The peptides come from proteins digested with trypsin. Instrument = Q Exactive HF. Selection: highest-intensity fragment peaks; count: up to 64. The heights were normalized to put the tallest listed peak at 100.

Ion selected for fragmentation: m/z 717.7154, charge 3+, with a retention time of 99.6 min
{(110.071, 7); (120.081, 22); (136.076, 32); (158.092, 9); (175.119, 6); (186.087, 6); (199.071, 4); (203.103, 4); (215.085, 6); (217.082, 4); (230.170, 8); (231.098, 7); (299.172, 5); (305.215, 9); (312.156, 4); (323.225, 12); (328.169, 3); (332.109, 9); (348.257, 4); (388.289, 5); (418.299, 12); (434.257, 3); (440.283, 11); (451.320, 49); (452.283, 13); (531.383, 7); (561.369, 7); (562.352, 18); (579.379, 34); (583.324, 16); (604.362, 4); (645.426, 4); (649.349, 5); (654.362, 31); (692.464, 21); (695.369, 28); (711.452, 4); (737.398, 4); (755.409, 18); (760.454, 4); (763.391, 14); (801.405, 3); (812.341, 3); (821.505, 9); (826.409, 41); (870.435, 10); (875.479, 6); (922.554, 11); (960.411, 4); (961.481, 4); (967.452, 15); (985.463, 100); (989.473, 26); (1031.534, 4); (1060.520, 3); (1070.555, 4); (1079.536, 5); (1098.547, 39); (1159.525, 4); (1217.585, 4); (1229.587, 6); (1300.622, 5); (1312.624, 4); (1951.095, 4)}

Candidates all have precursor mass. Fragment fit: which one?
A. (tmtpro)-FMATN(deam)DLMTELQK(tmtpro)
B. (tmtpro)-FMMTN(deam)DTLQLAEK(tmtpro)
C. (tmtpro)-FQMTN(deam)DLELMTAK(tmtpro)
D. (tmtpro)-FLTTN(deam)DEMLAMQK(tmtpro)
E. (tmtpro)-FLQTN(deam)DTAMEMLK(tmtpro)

Choice A ((tmtpro)-FMATN(deam)DLMTELQK(tmtpro)).

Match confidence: 99%
Explained peaks:
ion	m/z
imm. F	120.081
int TN(deam)-H2O	199.071
int TE-CO	203.103
int TN(deam)	217.082
int TE	231.098
intact tag	305.215
int TN(deam)D	332.109
y1	451.320
b1	452.283
y2-H2O	561.369
y2-NH3	562.352
y2	579.379
b2	583.324
b3	654.362
y3	692.464
b4-H2O	737.398
b4	755.409
y4	821.505
b5	870.435
y5	922.554
b6-H2O	967.452
b6	985.463
a7	1070.555
b7	1098.547
b8	1229.587
b9-H2O	1312.624